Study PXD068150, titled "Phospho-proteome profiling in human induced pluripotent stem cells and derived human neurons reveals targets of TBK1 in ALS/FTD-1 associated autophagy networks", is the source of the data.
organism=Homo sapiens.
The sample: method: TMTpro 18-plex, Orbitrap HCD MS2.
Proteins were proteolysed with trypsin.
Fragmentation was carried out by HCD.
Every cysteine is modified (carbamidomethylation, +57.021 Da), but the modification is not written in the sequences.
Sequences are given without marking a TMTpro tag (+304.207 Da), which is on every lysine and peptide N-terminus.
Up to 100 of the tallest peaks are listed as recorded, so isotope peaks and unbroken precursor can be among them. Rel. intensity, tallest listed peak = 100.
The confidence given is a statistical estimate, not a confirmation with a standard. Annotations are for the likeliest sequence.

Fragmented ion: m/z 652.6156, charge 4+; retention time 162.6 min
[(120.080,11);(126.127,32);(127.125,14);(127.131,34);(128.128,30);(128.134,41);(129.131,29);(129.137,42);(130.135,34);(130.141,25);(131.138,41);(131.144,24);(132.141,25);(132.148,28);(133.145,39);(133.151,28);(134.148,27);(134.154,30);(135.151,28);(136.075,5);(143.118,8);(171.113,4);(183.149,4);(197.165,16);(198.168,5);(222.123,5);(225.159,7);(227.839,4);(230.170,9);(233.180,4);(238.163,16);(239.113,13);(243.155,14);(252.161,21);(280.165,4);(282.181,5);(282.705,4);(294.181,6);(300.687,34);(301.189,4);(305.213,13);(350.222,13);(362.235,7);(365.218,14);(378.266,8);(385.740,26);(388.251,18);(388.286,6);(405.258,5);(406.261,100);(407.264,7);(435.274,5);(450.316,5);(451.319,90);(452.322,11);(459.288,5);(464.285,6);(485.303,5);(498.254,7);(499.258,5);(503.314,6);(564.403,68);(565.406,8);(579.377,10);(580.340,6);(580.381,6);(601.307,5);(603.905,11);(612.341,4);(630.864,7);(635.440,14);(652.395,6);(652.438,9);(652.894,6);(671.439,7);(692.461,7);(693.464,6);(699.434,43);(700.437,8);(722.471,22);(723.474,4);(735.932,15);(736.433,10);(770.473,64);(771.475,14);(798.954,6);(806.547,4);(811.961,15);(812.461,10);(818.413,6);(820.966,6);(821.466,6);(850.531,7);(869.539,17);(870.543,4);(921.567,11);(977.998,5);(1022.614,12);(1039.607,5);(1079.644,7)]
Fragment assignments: y1 451.319, y2 564.403, y2²⁺ 282.705, y3 635.440, y4 722.471, y5 850.531, y6 921.567, y7 1022.614, y8²⁺ 580.340, y9²⁺ 630.864, y11²⁺ 735.932, b1 406.261, b2 503.314, b4 699.434, b5 770.473, b6 869.539, y13-H3PO4²⁺ 820.966, b2-H2O 485.303, b8-H3PO4 1039.607, b16-H2O²⁺ 977.998, a1 378.266, a4 671.439, internal-VA-CO 143.118, internal-VA 171.113, internal-TH 239.113, internal-PPV 294.181, internal-PPVA 365.218, internal-PPVAV 464.285, tag ion 305.213, reporter ion 126.127, reporter ion 127.125, reporter ion 127.131, reporter ion 128.128, reporter ion 128.134, reporter ion 129.131, reporter ion 129.137, reporter ion 130.135, reporter ion 130.141, reporter ion 131.138, reporter ion 131.144, reporter ion 132.141, reporter ion 132.148, reporter ion 133.145, reporter ion 133.151, reporter ion 134.148, reporter ion 134.154, reporter ion 135.151, b1+i 407.264, y1+i 452.322, y2+i 565.406, b4+i 700.437, y4+i 723.474, y11²⁺+i 736.433, b5+i 771.475, y13-H3PO4²⁺+i 821.466, b6+i 870.543
Assignment: TPPVAVTS[+79.9663]PITHTAQSALK
How sure: 0.98
Formula: C101[13C]14H194N25[15N]4O36P
Calculated monoisotopic mass: 2606.4330 Da
Bonds covered: 15 of 18
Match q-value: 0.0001